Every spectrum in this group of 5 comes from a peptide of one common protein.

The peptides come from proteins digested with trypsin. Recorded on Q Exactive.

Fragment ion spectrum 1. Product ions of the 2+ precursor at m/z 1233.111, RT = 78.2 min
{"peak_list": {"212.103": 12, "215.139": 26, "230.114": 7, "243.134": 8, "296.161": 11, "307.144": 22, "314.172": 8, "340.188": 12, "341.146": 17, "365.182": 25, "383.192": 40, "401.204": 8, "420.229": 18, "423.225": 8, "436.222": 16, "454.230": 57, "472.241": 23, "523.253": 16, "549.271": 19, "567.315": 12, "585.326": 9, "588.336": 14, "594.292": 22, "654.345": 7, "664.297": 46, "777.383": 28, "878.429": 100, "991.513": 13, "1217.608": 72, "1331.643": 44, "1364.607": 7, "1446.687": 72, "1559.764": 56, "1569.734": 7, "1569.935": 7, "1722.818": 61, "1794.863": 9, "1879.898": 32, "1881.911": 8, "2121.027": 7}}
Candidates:
* EIASAISAYIDNPEITIDELC(cam)K: almost certain
Peak annotations: internal-NP (212.10), a2 (215.14), internal-ASA (230.11), b2 (243.13), b3-H2O (296.16), y2 (307.14), b3 (314.17), internal-PEI (340.19), internal-NPE (341.15), b4-H2O (383.19), b4 (401.20), y3 (420.23), b5-H2O (454.23), b5 (472.24), y4 (549.27), b6-H2O (567.32), b6 (585.33), b7-H2O (654.35), y5 (664.30), y6 (777.38), y7 (878.43), y8 (991.51), y10 (1217.61), y11 (1331.64), y12 (1446.69), y13 (1559.76), y14 (1722.82)

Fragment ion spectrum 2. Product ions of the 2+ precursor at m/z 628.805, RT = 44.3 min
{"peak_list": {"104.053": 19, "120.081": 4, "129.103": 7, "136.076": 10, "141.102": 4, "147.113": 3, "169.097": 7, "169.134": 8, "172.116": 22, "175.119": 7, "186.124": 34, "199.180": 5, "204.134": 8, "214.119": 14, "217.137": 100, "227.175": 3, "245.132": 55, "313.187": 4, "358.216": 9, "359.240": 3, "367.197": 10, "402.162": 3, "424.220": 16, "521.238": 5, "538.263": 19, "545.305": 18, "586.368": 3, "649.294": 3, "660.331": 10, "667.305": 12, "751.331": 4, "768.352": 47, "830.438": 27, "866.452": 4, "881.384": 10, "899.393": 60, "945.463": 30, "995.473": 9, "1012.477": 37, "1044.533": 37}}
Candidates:
* MLIMTENGYGK: almost certain
Peak annotations: imm. M (104.05), y1-H2O (129.10), imm. Y (136.08), y1 (147.11), y2-H2O (186.12), internal-LI-CO (199.18), y2 (204.13), a2 (217.14), internal-LI (227.18), b2 (245.13), b3 (358.22), y3 (367.20), internal-TENG (402.16), y4 (424.22), y5-NH3 (521.24), y5 (538.26), y6-H2O (649.29), y6 (667.31), y7-NH3 (751.33), y7 (768.35), y8-H2O (881.38), y8 (899.39), y9 (1012.48)
Probable second peptide in the scan: NVVDGIDGEAIR/2 at m/z 629.33, with y1 (175.12), b2 (214.12), b3 (313.19), y3 (359.24), y5 (545.31), y6 (660.33), y8 (830.44), y9 (945.46), y10 (1044.53)

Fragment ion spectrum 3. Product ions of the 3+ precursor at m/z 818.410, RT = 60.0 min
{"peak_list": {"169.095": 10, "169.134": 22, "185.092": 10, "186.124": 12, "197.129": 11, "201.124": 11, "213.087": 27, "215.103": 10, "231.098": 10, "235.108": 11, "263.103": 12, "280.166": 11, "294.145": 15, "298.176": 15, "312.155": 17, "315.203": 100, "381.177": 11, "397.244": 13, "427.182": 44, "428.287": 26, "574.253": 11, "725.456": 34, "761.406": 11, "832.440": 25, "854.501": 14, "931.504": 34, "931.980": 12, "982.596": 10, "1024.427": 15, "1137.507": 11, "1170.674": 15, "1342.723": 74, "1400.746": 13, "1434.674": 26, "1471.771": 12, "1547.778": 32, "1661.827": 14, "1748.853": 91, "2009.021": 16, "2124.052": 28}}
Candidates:
* ETVDFISNFDDSTKEPTVLPAK: almost certain
Peak annotations: y2-NH3 (201.12), b2-H2O (213.09), internal-VD (215.10), b2 (231.10), internal-DF-CO (235.11), internal-DF (263.10), y3-NH3 (298.18), b3-H2O (312.16), y3 (315.20), b4-H2O (427.18), y4 (428.29), b5-H2O (574.25), y7 (725.46), y8 (854.50), y9 (982.60), y11 (1170.67), y15 (1661.83), y18 (2009.02), y19 (2124.05)

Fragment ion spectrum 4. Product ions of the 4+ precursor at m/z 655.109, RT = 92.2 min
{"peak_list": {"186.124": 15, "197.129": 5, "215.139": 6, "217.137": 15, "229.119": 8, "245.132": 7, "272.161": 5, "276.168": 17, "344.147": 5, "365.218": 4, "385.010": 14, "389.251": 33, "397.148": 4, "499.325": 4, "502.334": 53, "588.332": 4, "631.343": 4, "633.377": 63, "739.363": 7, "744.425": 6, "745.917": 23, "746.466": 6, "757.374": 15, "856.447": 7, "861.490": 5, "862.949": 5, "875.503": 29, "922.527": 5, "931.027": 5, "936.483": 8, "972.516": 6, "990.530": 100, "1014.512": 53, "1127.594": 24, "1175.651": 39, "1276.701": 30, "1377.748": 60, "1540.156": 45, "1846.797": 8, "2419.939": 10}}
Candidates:
* LDDGDKLVSAILTTGKDEIMLITR: almost certain
Peak annotations: y3-H2O^2 (186.12), internal-LT-H2O (197.13), internal-LT (215.14), internal-IM-CO (217.14), b2 (229.12), internal-IM (245.13), internal-SAI (272.16), y2 (276.17), b3 (344.15), y6-NH3^2 (365.22), y3 (389.25), y4 (502.33), y10^2 (588.33), y5 (633.38), b7-H2O (739.36), y13^2 (745.92), y6 (746.47), b7 (757.37), b8 (856.45), b17-H2O^2 (862.95), y7 (875.50), y17-NH3^2 (922.53), y17^2 (931.03), b18^2 (936.48), y8-H2O (972.52), y8 (990.53), b10 (1014.51), b11 (1127.59), y10 (1175.65), y11 (1276.70), y12 (1377.75)

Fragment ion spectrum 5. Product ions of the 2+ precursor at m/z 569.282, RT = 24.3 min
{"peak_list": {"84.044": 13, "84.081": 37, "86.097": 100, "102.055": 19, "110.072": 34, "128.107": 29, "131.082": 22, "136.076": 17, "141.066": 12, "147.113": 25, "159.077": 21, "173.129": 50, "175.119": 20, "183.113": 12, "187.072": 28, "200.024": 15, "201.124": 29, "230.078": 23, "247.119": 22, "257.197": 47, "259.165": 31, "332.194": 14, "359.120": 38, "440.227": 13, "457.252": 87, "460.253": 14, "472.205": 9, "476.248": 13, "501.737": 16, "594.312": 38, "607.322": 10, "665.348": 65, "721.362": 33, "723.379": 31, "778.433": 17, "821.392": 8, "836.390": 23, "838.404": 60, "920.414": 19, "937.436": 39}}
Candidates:
* VTTDNFQNAK: almost certain
Peak annotations: imm. Q-NH3 (84.04), imm. K-NH3 (84.08), y1 (147.11), a2 (173.13), b2-H2O (183.11), b2 (201.12), y3 (332.19), y4 (460.25), y5 (607.32), y6 (721.36), y7 (836.39), b8 (920.41), y8 (937.44)

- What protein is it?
  DNA gyrase subunit A (gyrA, A0A0B7GWI4, Treponema phagedenis).

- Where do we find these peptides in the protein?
  ETVDFISNFDDSTKEPTVLPAK (145-166), EIASAISAYIDNPEITIDELCK (193-214), VTTDNFQNAK (629-638), LDDGDKLVSAILTTGKDEIMLITR (647-670), MLIMTENGYGK (715-725).

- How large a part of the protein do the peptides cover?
  Covered: 89 of 838 residues = 11%.